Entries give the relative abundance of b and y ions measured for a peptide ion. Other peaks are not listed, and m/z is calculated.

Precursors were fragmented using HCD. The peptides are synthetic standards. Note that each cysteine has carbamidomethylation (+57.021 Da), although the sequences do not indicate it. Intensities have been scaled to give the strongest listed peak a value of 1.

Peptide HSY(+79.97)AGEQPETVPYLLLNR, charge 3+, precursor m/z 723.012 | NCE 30
- {888.530, 1.00} y(7)
- {853.288, 0.63} b(7)
- {444.769, 0.17} y(7)++
- {725.229, 0.11} b(6)
- {1088.646, 0.09} y(9)
- {987.599, 0.08} y(8)
- {1314.742, 0.07} y(11)
- {791.477, 0.05} y(6)
- {596.186, 0.04} b(5)
- {539.165, 0.03} b(4)
- {628.414, 0.03} y(5)
- {1279.499, 0.03} b(11)
- {175.119, 0.02} y(1)
- {289.162, 0.02} y(2)
- {657.874, 0.02} y(11)++

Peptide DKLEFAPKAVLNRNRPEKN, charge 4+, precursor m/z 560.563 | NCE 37
- {768.442, 1.00} y(13)++
- {655.868, 0.83} y(11)++
- {512.630, 0.49} y(13)+++
- {719.916, 0.37} y(12)++
- {877.495, 0.35} y(15)++
- {244.129, 0.24} b(2)
- {803.960, 0.24} y(14)++
- {666.041, 0.22} y(17)+++
- {585.332, 0.18} y(15)+++
- {133.061, 0.17} y(1)
- {390.198, 0.17} y(3)
- {620.349, 0.17} y(10)++
- {628.346, 0.16} y(16)+++
- {536.309, 0.13} y(14)+++
- {660.366, 0.13} b(17)+++
- {357.213, 0.11} b(3)
- {633.324, 0.11} b(5)
- {486.256, 0.10} b(4)
- {942.016, 0.10} y(16)++
- {487.251, 0.08} y(4)
- {704.361, 0.07} b(6)
- {570.815, 0.06} y(9)++
- {261.156, 0.05} y(2)
- {322.180, 0.03} y(5)++
- {480.279, 0.03} y(12)+++
- {514.273, 0.03} y(8)++
- {757.395, 0.03} y(6)
- {876.997, 0.03} b(15)++
- {585.000, 0.02} b(15)+++
- {437.581, 0.01} y(11)+++

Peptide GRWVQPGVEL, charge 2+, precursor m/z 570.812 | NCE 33
- {627.336, 1.00} b(5)
- {781.410, 0.51} b(7)
- {880.479, 0.49} b(8)
- {514.287, 0.30} y(5)
- {132.102, 0.23} y(1)
- {1009.521, 0.21} b(9)
- {391.209, 0.20} b(7)++
- {499.278, 0.16} b(4)
- {440.743, 0.09} b(8)++
- {261.145, 0.08} y(2)
- {214.130, 0.05} b(2)
- {314.172, 0.05} b(5)++
- {400.209, 0.04} b(3)
- {417.234, 0.02} y(4)
- {505.264, 0.02} b(9)++
- {360.213, 0.01} y(3)

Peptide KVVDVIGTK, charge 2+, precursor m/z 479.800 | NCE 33
- {731.430, 1.00} y(7)
- {830.498, 0.50} y(8)
- {305.182, 0.41} y(3)
- {632.361, 0.29} y(6)
- {418.266, 0.23} y(4)
- {517.334, 0.21} y(5)
- {147.113, 0.13} y(1)
- {248.160, 0.09} y(2)
- {228.171, 0.07} b(2)
- {541.334, 0.06} b(5)
- {812.488, 0.06} b(8)
- {327.239, 0.04} b(3)
- {442.266, 0.04} b(4)
- {654.419, 0.03} b(6)
- {711.440, 0.02} b(7)